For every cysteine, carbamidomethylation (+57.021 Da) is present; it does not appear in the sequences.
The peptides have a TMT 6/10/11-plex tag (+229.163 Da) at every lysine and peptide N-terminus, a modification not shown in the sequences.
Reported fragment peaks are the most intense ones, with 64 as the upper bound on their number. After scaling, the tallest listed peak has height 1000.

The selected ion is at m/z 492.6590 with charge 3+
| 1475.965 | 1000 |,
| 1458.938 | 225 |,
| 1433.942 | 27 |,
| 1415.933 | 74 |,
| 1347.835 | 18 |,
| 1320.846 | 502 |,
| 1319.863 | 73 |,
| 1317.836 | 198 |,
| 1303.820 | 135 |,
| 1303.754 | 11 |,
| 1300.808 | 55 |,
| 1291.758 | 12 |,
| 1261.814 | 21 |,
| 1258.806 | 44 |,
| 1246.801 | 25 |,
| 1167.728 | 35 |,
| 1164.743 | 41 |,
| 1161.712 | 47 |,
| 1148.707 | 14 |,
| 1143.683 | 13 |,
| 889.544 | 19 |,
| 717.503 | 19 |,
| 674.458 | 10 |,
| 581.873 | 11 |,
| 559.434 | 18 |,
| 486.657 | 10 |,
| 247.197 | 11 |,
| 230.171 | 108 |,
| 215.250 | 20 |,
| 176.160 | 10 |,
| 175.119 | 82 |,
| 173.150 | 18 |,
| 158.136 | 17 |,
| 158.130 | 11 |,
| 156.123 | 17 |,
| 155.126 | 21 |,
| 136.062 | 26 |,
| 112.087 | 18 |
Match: KSAGAAKR, fairly confident
Modifications: only the fixed ones
Error: -0.0 ppm
Intensity explained: 43%
Bond coverage: 3 of 7
Protein: Histone H1.4 (H1-4, P10412)
Order not fixed by the main ion series: A3-K7
Explained peaks:
* 175.119 = y1
* 889.544 = y7
* 674.458 = b2
* 559.434 = a1
* 717.503 = a3
* 486.657 = precursor-H2O^3
* 1475.965 = precursor
* 112.087 = immonium R-NH3
* 230.171 = whole tag

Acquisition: The sample analysed here came from Homo sapiens. Enzyme: trypsin. Tandem mass spectra were obtained on Q Exactive HF-X. Fragment peaks have been charge-reduced to 1+ wherever their charge could be determined.